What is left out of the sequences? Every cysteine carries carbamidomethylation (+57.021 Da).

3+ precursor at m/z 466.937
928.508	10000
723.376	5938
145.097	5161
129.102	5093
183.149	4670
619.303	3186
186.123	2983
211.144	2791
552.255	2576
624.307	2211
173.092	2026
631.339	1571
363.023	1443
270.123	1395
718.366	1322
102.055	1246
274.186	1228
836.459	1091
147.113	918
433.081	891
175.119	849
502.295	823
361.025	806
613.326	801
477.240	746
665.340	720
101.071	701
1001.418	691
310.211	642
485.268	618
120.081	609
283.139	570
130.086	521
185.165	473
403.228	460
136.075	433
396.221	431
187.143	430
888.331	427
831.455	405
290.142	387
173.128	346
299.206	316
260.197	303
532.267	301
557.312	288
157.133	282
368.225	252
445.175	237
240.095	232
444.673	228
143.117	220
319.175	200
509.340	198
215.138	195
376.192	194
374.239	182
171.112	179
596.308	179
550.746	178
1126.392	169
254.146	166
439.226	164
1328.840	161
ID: TAIGKPLVSEEVR
Confidence: 99%
Mods: none; Elemental formula: C61H107N17O20; Bonds covered: 10 of 12; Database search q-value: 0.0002; Order not fixed by the main ion series: T1-A2, G4-K5
Annotation: 102.055 -> imm(E), 145.097 -> a(2), 173.092 -> b(2), 175.119 -> y(1), 274.186 -> y(2), 299.206 -> int. IGK, 310.211 -> int. PLV, 403.228 -> y(3), 532.267 -> y(4), 557.312 -> y(10)(2+), 619.303 -> y(5), 718.366 -> y(6), 831.455 -> y(7), 928.508 -> y(8)

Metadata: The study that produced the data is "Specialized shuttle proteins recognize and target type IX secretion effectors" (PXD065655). The origin of the sample is Flavobacterium johnsoniae. The sample: strain: CJ1827 (streptomycin-resistant derivative of ATCC 17061); material: cell lysate; medium: Casitone Yeast Extract (CYE); extract: anti-GFP co-immunoprecipitation after DSSO cross-linking. enzyme=trypsin. Instrument = Q Exactive Plus. Fragments with a clear isotope pattern were recalculated as singly charged ions.